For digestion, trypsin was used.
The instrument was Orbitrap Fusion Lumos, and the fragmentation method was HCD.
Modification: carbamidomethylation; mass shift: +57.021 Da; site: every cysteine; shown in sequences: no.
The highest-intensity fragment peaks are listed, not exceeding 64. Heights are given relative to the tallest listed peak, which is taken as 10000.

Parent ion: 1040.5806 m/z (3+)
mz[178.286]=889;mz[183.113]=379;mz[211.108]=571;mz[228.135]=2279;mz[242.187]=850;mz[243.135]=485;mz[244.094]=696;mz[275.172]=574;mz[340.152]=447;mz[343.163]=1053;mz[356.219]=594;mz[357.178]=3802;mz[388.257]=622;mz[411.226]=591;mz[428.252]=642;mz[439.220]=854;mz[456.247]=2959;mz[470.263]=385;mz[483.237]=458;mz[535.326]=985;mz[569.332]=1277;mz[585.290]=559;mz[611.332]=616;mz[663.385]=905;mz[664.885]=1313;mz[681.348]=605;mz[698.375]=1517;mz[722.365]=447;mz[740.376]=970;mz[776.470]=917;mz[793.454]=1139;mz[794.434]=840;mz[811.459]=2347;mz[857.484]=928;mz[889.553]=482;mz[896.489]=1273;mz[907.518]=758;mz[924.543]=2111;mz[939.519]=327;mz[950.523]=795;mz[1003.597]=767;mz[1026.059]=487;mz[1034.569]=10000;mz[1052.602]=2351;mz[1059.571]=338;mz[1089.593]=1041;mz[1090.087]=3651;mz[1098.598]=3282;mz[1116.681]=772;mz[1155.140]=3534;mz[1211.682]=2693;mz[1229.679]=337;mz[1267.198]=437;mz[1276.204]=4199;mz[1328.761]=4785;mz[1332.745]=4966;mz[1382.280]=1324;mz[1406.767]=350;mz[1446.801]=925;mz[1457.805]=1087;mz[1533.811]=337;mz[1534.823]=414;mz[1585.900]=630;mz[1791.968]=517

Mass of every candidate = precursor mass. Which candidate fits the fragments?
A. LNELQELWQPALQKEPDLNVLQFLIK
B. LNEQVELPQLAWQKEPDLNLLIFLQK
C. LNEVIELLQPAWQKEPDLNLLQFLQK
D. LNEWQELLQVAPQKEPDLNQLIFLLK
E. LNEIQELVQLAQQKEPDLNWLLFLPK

LNEVIELLQPAWQKEPDLNLLQFLQK, listed as C.

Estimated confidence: confident
Fragment matches: y2+ at 275.172, y3+ at 388.257, y4+ at 535.326, y5+ at 663.385, y6+ at 776.470, y7+ at 889.553, y8+ at 1003.597, y9+ at 1116.681, y11+ at 1328.761, y11++ at 664.885, y12+ at 1457.805, y13+ at 1585.900, y13++ at 793.454, y14++ at 857.484, y15++ at 950.523, y17++ at 1034.569, y18++ at 1098.598, y19++ at 1155.140, y20++ at 1211.682, y21++ at 1276.204, y22++ at 1332.745, y23++ at 1382.280, y24++ at 1446.801, b2+ at 228.135, b3+ at 357.178, b4+ at 456.247, b5+ at 569.332, b6+ at 698.375, b7+ at 811.459, b8+ at 924.543, b9+ at 1052.602, b12+ at 1406.767, b13+ at 1534.823, b15+ at 1791.968, b15++ at 896.489, y17-NH3++ at 1026.059, y18-H2O++ at 1089.593, y18-NH3++ at 1090.087, y21-H2O++ at 1267.198, b2-NH3+ at 211.108, b3-NH3+ at 340.152, b4-NH3+ at 439.220, b6-NH3+ at 681.348, b7-NH3+ at 794.434, b8-NH3+ at 907.518, a4+ at 428.252, internal-IE at 243.135, internal-NE at 244.094, internal-NEV at 343.163, internal-IEL at 356.219, internal-QPAW at 483.237, internal-PAWQK at 611.332, internal-PAWQKE at 740.376